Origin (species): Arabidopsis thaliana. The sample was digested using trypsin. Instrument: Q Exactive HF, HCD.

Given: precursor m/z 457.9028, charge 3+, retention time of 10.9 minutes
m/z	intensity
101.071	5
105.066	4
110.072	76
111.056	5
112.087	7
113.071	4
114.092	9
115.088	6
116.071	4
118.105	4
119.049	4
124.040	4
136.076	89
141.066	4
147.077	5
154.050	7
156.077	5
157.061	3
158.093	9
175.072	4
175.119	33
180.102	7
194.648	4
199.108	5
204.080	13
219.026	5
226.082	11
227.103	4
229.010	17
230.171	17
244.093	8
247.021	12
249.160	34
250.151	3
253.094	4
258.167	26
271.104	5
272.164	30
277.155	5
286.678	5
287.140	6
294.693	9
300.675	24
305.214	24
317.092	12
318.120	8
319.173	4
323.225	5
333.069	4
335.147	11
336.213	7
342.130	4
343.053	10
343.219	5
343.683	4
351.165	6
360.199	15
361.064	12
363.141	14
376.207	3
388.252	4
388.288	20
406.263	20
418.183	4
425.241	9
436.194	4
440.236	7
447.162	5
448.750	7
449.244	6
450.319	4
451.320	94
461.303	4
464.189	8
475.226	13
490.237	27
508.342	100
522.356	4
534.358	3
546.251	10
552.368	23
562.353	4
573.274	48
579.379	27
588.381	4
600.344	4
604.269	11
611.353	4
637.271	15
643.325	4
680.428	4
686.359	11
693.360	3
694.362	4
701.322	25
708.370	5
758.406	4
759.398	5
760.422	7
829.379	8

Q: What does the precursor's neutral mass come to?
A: 1370.687 Da, obtained as 3 × (m/z − 1.00728).

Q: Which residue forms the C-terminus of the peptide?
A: Arginine (R).

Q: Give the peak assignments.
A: y(1)+ (175.119), y(3)+ (360.199), y(4)+ (475.226), y(5)+ (604.269), y(6)+ (701.322), y(6)++ (351.165), y(8)+ (829.379), b(1)+ (406.263), b(2)++ (272.164), b(3)+ (600.344), b(3)++ (300.675), b(6)++ (449.244), y(1)-NH3+ (158.093), b(6)-H2O++ (440.236), internal PED (342.130), immonium H (110.072), immonium R-NH3 (112.087), whole tag (305.214)

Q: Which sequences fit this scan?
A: [+304.2071]-THGAPEDANR (0.99)